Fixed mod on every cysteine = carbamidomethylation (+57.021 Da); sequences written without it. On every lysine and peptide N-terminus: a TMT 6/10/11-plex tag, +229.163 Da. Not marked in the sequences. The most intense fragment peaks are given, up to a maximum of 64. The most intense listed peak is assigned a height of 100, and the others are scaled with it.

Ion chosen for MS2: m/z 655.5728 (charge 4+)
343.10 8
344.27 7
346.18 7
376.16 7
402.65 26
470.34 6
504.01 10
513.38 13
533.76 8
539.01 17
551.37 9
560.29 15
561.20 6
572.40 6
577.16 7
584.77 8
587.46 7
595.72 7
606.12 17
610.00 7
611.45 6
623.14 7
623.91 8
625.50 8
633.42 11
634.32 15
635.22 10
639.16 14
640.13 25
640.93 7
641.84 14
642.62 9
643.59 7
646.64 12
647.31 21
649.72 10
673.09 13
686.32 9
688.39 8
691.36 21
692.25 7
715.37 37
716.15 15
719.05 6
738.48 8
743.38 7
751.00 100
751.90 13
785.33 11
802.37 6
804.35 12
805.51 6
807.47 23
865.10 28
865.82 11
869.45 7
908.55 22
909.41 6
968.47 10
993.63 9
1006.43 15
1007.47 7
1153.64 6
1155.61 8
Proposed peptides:
1) M[Oxidation]ASVGLSDIAM[Oxidation]DTTVTHATSHGR (good)
Mods: oxidation on M1 and oxidation on M11
Formula: C104[13C]4H180N31[15N]O39S2
Theoretical neutral mass: 2618.2631 Da
Precursor error: -0.4 ppm
Explained intensity: 40%
Protein: Basement membrane-specific heparan sulfate proteoglycan core protein (HSPG2, P98160)
Taxon: Homo sapiens
Peak assignments: [(751.00, "y14++"), (715.37, "y13++"), (865.10, "y16++"), (807.47, "y15++"), (908.55, "y17++"), (691.36, "b5"), (1006.43, "b8"), (634.32, "b4"), (641.84, "y12++"), (804.35, "b6"), (993.63, "y19++"), (533.76, "y10++"), (692.25, "b5 M+1"), (1007.47, "b8 M+1"), (805.51, "b6 M+1")]

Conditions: The specimen is from Homo sapiens. Digestion protease: trypsin. Fragmentation was carried out by CID, with Orbitrap Fusion as the instrument. Expect fragment mass errors of up to 0.5 m/z.